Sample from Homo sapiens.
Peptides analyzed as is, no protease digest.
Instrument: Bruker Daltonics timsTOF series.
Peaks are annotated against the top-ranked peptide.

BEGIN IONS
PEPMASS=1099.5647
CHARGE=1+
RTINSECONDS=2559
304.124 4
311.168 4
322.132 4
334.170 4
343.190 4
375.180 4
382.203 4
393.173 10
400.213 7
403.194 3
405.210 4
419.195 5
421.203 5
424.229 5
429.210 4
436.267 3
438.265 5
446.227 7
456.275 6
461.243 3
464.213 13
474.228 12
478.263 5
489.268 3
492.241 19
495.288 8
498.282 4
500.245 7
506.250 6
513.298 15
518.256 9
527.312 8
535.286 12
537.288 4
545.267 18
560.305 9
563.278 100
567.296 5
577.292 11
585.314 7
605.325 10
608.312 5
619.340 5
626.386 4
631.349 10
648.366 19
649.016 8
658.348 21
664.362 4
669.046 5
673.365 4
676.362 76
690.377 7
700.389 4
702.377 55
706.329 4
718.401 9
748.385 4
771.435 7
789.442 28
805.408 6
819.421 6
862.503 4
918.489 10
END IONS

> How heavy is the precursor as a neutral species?
That works out to 1098.557 Da: (m/z − 1.00728) × 1.

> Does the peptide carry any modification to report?
The answer is no.

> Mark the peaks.
304.124 -> internal YSA-H2O, 322.132 -> internal YSA, 334.170 -> b3+, 343.190 -> internal SAAI, 393.173 -> internal YSAA, 421.203 -> b4+, 474.228 -> b5-H2O+, 492.241 -> b5+, 535.286 -> a6+, 537.288 -> y4+, 545.267 -> b6-H2O+, 563.278 -> b6+, 648.366 -> a7+, 658.348 -> b7-H2O+, 676.362 -> b7+, 748.385 -> y7-H2O+, 771.435 -> b8-H2O+, 789.442 -> b8+, 918.489 -> b9+

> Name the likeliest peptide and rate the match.
AVYSAAILEY
Estimated confidence: 99%
Not ruled out: none found